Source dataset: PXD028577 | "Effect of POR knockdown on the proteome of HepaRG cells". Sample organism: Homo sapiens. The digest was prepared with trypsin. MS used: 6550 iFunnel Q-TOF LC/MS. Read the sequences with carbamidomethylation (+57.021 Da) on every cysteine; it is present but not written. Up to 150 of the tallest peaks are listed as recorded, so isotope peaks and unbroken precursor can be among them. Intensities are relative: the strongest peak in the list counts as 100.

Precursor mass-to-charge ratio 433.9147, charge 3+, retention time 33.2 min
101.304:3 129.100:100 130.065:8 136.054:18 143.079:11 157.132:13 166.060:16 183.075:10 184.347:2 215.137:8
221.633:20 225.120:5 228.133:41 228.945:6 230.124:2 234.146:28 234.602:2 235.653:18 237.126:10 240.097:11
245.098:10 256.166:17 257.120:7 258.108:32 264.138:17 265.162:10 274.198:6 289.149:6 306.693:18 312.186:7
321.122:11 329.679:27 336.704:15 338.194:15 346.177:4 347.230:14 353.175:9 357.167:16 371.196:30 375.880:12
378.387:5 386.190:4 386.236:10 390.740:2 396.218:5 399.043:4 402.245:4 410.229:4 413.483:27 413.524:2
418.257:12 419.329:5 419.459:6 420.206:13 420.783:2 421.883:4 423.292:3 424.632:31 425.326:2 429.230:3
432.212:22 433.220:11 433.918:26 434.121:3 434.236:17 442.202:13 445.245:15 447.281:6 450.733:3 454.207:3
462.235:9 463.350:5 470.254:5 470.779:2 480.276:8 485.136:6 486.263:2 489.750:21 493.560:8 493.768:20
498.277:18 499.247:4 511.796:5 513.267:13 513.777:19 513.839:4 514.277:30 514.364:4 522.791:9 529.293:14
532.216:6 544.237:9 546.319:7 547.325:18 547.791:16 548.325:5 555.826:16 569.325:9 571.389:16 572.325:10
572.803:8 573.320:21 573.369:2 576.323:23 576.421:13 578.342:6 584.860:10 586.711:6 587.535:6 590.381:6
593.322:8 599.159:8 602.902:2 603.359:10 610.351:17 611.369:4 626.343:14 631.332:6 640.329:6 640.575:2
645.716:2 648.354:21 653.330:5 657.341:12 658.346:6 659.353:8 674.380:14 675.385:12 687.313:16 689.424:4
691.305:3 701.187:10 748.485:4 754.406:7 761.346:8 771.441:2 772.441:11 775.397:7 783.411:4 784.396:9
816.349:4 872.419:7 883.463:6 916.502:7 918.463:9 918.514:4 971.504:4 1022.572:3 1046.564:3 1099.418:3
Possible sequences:
* GVVQELQQAISK, probability 0.99
Modifications: none
Molecular formula: C56H98N16O19
Error: +2.2 ppm
Share of listed intensity explained: 21%
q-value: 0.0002
Organism: Homo sapiens
Precursor neutral mass: 1298.722 Da
Explained peaks: a2 = 129.100, y2 = 234.146, b3 = 256.166, y3 = 347.230, internal QEL = 371.196, b5 = 513.267, y9-H2O²⁺ = 513.777, y9-NH3²⁺ = 514.277, y9²⁺ = 522.791, y5-NH3 = 529.293, y5 = 546.319, y10²⁺ = 572.325, b6 = 626.343, y6 = 674.380, b7 = 754.406, y8 = 916.502